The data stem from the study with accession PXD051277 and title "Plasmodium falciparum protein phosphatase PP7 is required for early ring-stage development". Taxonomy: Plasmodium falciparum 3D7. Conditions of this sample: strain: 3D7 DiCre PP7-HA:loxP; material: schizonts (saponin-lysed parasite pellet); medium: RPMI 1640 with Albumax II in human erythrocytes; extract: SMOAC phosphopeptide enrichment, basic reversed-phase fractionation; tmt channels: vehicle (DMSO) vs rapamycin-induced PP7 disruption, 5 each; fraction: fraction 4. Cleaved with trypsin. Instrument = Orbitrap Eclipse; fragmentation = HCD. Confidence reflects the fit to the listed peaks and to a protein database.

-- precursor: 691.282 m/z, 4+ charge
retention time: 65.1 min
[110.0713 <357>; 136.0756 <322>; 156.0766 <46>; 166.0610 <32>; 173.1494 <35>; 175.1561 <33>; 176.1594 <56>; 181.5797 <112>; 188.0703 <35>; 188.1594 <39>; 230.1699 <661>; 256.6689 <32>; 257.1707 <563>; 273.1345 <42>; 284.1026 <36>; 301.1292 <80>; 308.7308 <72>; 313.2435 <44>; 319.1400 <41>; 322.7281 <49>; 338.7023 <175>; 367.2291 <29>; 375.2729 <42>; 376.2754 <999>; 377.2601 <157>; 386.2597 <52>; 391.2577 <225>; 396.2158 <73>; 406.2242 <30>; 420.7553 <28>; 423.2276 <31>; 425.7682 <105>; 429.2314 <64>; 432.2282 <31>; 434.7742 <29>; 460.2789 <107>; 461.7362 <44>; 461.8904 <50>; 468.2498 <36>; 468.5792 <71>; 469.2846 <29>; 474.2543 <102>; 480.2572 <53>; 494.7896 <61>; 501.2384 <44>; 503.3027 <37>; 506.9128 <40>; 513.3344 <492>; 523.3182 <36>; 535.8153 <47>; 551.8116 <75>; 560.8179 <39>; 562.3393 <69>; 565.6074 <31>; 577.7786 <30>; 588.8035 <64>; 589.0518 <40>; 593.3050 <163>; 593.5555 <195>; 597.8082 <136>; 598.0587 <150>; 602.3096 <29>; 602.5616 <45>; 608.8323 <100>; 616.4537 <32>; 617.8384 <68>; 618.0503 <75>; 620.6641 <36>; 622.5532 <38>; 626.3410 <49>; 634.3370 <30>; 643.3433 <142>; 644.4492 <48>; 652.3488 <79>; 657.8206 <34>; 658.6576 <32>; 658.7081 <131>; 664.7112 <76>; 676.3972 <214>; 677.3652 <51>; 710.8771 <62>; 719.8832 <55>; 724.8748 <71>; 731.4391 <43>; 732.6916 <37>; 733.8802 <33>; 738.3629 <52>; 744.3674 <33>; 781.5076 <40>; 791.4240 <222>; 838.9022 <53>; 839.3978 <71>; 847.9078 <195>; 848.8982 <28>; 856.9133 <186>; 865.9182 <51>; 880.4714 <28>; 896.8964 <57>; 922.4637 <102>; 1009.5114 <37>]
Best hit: (+229.16)-GK(+229.16)HS(+79.97)S(+79.97)S(+79.97)NNS(+79.97)YMDYHK(+229.16) (prob. 55%) or (+229.16)-GK(+229.16)HS(+79.97)SS(+79.97)NNS(+79.97)Y(+79.97)MDYHK(+229.16) (prob. 20%) or (+229.16)-GK(+229.16)HSS(+79.97)S(+79.97)NNS(+79.97)Y(+79.97)MDYHK(+229.16) (prob. 10%) or (+229.16)-GK(+229.16)HS(+79.97)S(+79.97)S(+79.97)NNSY(+79.97)MDYHK(+229.16) (prob. 5%)
Localization is not certain.
Protein match: Heat shock protein 86 family protein (PF3D7_0708500, Q8IC04); Residues: 203-217
Identified fragments for the leading candidate: y1 = 376.2754; y2 = 513.3344; y2^2 = 257.1707; y3 = 676.3972; y3^2 = 338.7023; y4 = 791.4240; y4^2 = 396.2158; y5 = 922.4637; y5^2 = 461.7362; b2 = 644.4492; b2^2 = 322.7281; b3 = 781.5076; b3^2 = 391.2577; y7-98^2 = 577.7786; b4-98^2 = 425.7682; a2 = 616.4537; internal YH-28 = 273.1345; internal YH = 301.1292; imm(H) = 110.0713; imm(Y) = 136.0756; whole tag = 230.1699